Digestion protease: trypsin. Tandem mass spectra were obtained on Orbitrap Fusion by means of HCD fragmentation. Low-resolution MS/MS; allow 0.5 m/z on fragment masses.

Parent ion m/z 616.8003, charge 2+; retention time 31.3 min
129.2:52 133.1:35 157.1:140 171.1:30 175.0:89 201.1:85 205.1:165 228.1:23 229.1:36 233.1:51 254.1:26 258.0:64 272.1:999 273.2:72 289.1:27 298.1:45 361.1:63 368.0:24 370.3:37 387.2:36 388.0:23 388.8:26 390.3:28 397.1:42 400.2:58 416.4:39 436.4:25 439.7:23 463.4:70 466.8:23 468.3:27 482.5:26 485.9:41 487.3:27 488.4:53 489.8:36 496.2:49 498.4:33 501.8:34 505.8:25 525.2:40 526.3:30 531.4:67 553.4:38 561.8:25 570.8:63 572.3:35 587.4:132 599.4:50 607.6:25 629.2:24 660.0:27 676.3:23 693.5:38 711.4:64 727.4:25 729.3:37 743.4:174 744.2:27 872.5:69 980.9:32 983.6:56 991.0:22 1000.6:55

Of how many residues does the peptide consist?
The peptide is 11 residues long.

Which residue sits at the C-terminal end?
It is arginine (R).

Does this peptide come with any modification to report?
No modifications to list.

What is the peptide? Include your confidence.
TMQEGVVTDPR (confidence 0.99)

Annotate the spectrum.
272.1 -> y(2) | 743.4 -> y(7) | 205.1 -> a(2) | 157.1 -> y(1)-H2O | 587.4 -> y(5) | 175.0 -> y(1) | 872.5 -> y(8) | 361.1 -> b(3) | 1000.6 -> y(9) | 488.4 -> y(4) | 233.1 -> b(2) | 387.2 -> y(3) | 744.2 -> y(7) isotope | 727.4 -> b(7)-H2O

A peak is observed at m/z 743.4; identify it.
You are looking at y(7) at m/z 743.4, which corresponds to the last 7 residues (GVVTDPR), charge 1+.

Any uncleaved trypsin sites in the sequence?
None present.